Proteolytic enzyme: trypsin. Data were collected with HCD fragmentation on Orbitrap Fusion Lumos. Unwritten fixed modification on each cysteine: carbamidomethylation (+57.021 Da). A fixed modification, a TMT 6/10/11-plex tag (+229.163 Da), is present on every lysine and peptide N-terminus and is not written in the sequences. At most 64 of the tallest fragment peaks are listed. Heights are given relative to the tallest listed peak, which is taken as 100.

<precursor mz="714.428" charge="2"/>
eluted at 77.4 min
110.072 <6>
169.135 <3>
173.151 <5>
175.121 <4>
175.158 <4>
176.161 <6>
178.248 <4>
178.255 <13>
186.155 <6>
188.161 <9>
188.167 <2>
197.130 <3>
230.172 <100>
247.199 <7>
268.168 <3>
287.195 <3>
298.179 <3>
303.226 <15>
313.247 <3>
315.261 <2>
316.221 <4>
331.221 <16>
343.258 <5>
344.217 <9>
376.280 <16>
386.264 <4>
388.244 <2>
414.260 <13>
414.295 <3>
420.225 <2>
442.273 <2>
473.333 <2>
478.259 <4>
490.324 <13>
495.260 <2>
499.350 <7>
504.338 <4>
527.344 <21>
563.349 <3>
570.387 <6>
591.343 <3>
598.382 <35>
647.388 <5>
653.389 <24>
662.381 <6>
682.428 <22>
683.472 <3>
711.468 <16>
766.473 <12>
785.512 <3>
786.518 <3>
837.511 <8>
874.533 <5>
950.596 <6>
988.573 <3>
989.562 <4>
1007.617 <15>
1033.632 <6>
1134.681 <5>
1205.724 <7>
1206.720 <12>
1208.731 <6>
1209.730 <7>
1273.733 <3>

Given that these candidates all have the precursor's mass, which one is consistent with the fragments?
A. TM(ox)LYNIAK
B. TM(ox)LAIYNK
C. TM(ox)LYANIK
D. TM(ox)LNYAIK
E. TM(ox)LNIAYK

Selected: B, TM(ox)LAIYNK. Matching b and y ions: 6 for A, 10 for B, 6 for C, 6 for D and 6 for E.

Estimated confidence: 0.99
Fragment matches:
230.172 → cleaved tag
303.226 → a1
331.221 → b1
376.280 → y1
414.260 → b2-CH4SO
478.259 → b2
490.324 → y2
527.344 → b3-CH4SO
563.349 → a3
591.343 → b3
598.382 → b4-CH4SO
653.389 → y3
662.381 → b4
682.428 → prec-CH4SO 2+
711.468 → b5-CH4SO
766.473 → y4
837.511 → y5
874.533 → b6-CH4SO
950.596 → y6
988.573 → b7-CH4SO
1033.632 → y7-CH4SO